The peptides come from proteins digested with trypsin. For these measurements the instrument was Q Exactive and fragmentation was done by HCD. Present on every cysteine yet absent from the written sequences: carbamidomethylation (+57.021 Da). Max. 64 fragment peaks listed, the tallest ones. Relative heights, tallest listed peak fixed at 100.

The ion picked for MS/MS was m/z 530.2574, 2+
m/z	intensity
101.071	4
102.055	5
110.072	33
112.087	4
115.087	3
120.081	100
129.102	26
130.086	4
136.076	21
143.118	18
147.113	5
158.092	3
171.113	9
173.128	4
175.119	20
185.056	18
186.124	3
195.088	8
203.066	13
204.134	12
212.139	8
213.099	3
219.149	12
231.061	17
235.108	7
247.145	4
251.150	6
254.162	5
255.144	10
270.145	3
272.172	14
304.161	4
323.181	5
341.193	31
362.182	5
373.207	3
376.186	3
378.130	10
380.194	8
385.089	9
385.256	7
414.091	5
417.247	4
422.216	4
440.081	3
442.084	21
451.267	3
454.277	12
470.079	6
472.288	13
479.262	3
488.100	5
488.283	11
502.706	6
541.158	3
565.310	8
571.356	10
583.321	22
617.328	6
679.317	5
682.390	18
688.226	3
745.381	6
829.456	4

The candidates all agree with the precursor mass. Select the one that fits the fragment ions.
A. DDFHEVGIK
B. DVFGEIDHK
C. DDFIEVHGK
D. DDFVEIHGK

D, peptide DDFVEIHGK.

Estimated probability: 99%
What each peak is: immonium F (120.081); immonium H (110.072); y3+ (341.193); y1-H2O+ (129.102); y5+ (583.321); y6+ (682.390); b2+ (231.061); a2+ (203.066); int(FV-CO) (219.149); y4+ (454.277); y2+ (204.134); b3+ (378.130); int(EIH) (380.194); y5-H2O+ (565.310); int(HG) (195.088); int(IH) (251.150); immonium E (102.055); y1+ (147.113); y3-H2O+ (323.181); int(EIH-H2O) (362.182); y7+ (829.456); int(FV) (247.145); y1-NH3+ (130.086); int(FVE) (376.186); int(VEIH) (479.262); y2-H2O+ (186.124)